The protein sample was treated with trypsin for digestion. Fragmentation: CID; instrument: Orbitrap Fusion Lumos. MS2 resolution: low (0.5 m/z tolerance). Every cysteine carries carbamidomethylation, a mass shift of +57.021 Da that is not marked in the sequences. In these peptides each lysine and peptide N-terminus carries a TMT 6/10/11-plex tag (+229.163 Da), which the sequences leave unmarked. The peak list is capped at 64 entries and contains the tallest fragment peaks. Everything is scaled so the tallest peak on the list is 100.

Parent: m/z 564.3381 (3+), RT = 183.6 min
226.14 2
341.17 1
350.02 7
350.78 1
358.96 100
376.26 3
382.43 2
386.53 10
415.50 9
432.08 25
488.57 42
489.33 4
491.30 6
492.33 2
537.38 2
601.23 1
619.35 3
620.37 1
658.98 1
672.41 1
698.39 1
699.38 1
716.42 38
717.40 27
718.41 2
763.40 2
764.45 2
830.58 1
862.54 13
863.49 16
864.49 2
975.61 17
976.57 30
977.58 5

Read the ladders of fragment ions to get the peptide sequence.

At charge 3+, a precursor m/z of 564.3381 gives a neutral mass of 1689.992 Da.

Reading the y ions from the C-terminus, with water plus a proton (19.018) as the start:
y1 376.26: +357.24 = K(+229.16)
y2 491.30: +115.04 = D
y3 619.35: +128.05 = Q
y4 716.42: +97.07 = P
Last y ion to whole peptide (MH+): 974.58 = a gap of unknown composition

b ladder from the N-terminus, baseline proton = 1.007:
b 763.40: +762.39 = a gap of unknown composition
b 862.54: +99.14 = V
b 975.61: +113.07 = L/I

Putting the steps together: <gap 762.39>VLPQDK. This is not a full sequence. Read L as L or I.

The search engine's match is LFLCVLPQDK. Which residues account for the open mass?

762.39: [+229.1629]-LFLC[+57.0215], 762.430 by calculation
Peptide mass: 1689.989 Da (calculated).

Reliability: 0.99
Annotated peaks: [(376.26, "y1"), (491.30, "y2"), (619.35, "y3"), (716.42, "y4"), (358.96, "y4^2"), (415.50, "y5^2"), (763.40, "b4"), (382.43, "b4^2"), (862.54, "b5"), (432.08, "b5^2"), (975.61, "b6"), (488.57, "b6^2"), (492.33, "y2+i"), (620.37, "y3+i")]